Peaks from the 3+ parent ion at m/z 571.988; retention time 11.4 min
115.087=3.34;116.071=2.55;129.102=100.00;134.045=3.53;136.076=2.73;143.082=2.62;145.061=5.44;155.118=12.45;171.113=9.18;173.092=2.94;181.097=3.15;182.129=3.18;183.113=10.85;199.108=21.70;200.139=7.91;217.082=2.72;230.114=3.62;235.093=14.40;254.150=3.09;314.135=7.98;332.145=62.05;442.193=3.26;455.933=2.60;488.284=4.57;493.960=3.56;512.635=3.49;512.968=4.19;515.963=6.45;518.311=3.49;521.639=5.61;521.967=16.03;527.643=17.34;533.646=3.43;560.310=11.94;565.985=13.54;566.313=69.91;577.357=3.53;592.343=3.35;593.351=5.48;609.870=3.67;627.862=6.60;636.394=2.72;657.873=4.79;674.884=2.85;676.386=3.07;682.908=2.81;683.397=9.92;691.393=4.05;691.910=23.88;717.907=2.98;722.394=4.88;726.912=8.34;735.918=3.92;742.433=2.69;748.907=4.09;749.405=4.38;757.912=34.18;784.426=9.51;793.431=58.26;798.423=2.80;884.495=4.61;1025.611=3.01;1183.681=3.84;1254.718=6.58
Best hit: KAAEEVKRLKTQPTD, very high, 99%
Chemical formula: C73H128N22O25
Calculated mass: 1712.9421 Da
Share of listed intensity explained: 60%
Backbone bonds with an ion: 10 of 14
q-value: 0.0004
Protein match: Acyl-CoA-binding protein (Dbi, P31786)
Taxon: Mus musculus
Neutral mass: 1712.942 Da
Order not shown by the fragments: V6-L9, T11-Q12
Identified fragments: [(134.045, "y1+"), (235.093, "y2+"), (332.145, "y3+"), (593.351, "y10++"), (657.873, "y11++"), (722.394, "y12++"), (757.912, "y13++"), (793.431, "y14++"), (200.139, "b2+"), (1025.611, "b9+"), (577.357, "b10++"), (691.910, "b12++"), (217.082, "y2-H2O+"), (314.135, "y3-H2O+"), (442.193, "y4-H2O+"), (784.426, "y7-H2O+"), (748.907, "y13-H2O++"), (749.405, "y13-NH3++"), (182.129, "b2-H2O+"), (183.113, "b2-NH3+"), (254.150, "b3-NH3+"), (682.908, "b12-H2O++"), (683.397, "b12-NH3++"), (565.985, "p-H2O+++"), (566.313, "p-NH3+++"), (115.087, "int AA-CO"), (143.082, "int AA"), (171.113, "int PT-CO"), (181.097, "int PT-H2O"), (199.108, "int PT"), (230.114, "int TQ")]

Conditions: Sample source (organism): Mus musculus. Measurement was carried out with no protease digestion. Fragmented by HCD.